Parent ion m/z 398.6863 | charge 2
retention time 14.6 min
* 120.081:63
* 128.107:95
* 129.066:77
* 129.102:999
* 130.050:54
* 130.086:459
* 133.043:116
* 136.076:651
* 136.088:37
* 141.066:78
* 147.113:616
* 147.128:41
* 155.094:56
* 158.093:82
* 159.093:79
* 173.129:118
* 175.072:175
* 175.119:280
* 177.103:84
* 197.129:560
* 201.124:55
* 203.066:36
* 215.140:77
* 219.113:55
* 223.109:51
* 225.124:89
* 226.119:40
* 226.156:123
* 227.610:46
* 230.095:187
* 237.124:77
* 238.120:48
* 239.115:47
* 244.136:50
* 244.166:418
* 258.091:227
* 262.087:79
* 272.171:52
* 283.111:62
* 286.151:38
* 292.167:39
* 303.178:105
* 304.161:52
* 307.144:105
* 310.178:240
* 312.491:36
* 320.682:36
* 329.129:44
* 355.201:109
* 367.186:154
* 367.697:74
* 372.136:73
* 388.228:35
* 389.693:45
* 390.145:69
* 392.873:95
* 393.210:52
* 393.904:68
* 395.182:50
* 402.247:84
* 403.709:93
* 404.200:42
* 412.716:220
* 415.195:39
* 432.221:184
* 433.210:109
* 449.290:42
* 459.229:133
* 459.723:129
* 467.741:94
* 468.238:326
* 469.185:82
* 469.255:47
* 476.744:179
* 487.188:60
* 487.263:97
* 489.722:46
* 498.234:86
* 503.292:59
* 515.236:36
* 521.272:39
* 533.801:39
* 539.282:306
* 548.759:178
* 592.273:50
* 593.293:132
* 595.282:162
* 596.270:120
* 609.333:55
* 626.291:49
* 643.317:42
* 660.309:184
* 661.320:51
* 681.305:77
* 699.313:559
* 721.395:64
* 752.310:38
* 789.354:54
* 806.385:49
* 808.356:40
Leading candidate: PC(cam)AGTYK (95%)
Mods: carbamidomethylation on C2; Formula: C34H53N9O11S; Backbone bonds with an ion: 5 of 6; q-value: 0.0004; Neutral mass: 795.358 Da; Peptide ends: one end was not made by the enzyme; Order not shown by the fragments: G4-T5
Marked peaks: 129.102: y1-18 | 130.086: y1-17 | 133.043: imm C(cam) | 136.076: imm Y | 147.113: y1 | 230.095: a2 | 258.091: b2 | 292.167: y2-18 | 310.178: y2 | 329.129: b3 | 390.145: int(C(cam)AGT) | 393.210: y3-18 | 468.238: y4 | 469.185: b5-18 | 521.272: y5-18 | 539.282: y5 | 681.305: y6-18 | 699.313: y6

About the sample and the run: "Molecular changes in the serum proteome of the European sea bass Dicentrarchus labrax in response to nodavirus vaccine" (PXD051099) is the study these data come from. The sample material stems from Dicentrarchus labrax. Recorded for this sample: material: blood serum. Proteolytic enzyme: trypsin. Which instrument? Orbitrap Exploris 480.